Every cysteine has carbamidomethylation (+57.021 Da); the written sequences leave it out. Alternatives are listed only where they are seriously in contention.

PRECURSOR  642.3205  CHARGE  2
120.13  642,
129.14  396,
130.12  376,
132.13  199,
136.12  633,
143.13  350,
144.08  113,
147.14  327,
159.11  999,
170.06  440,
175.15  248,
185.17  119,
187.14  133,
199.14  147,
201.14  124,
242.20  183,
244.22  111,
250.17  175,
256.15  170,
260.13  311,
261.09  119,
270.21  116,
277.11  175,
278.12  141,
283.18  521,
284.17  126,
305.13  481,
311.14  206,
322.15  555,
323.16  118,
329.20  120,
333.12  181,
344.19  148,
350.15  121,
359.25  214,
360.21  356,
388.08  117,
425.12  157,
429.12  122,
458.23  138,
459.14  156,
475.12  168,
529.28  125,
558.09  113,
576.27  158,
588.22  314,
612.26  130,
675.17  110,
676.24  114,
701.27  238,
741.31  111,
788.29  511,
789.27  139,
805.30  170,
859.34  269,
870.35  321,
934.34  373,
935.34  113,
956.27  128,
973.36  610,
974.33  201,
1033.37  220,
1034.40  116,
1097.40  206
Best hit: WYEEM[+15.9949]AVVIK (high, 99%)
Modified residues: oxidation on M5; Molecular formula: C60H90N12O17S; Mass error: -0.2 ppm; Intensity explained: 26%; Stretches of unproven order: none
Peak annotations:
120.13  642 [unassigned],
129.14  396 [y1-H2O],
130.12  376 [unassigned],
132.13  199 [unassigned],
136.12  633 [Imm-Y],
143.13  350 [unassigned],
144.08  113 [unassigned],
147.14  327 [y1],
159.11  999 [unassigned],
170.06  440 [unassigned],
175.15  248 [unassigned],
185.17  119 [unassigned],
187.14  133 [unassigned],
199.14  147 [unassigned],
201.14  124 [unassigned],
242.20  183 [y2-H2O],
244.22  111 [unassigned],
250.17  175 [unassigned],
256.15  170 [unassigned],
260.13  311 [y2],
261.09  119 [unassigned],
270.21  116 [unassigned],
277.11  175 [unassigned],
278.12  141 [unassigned],
283.18  521 [unassigned],
284.17  126 [unassigned],
305.13  481 [unassigned],
311.14  206 [unassigned],
322.15  555 [a2],
323.16  118 [unassigned],
329.20  120 [unassigned],
333.12  181 [unassigned],
344.19  148 [unassigned],
350.15  121 [b2],
359.25  214 [y3],
360.21  356 [unassigned],
388.08  117 [unassigned],
425.12  157 [unassigned],
429.12  122 [unassigned],
458.23  138 [y4],
459.14  156 [unassigned],
475.12  168 [unassigned],
529.28  125 [y5],
558.09  113 [unassigned],
576.27  158 [unassigned],
588.22  314 [unassigned],
612.26  130 [unassigned],
675.17  110 [unassigned],
676.24  114 [y6],
701.27  238 [unassigned],
741.31  111 [unassigned],
788.29  511 [unassigned],
789.27  139 [unassigned],
805.30  170 [y7],
859.34  269 [unassigned],
870.35  321 [unassigned],
934.34  373 [y8],
935.34  113 [y8 isotope],
956.27  128 [unassigned],
973.36  610 [unassigned],
974.33  201 [unassigned],
1033.37  220 [unassigned],
1034.40  116 [unassigned],
1097.40  206 [y9]

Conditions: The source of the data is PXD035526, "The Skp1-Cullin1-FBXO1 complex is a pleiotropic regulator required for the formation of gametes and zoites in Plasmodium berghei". Taxonomy: Plasmodium berghei anka. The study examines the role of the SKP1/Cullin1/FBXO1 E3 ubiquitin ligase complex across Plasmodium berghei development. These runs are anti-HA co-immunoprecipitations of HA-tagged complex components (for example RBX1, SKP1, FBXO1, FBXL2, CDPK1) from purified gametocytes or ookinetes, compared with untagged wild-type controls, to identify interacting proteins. Experimental condition: strain: ANKA; extract: anti-HA co-immunoprecipitation. Fragment m/z values are accurate only to about 0.5.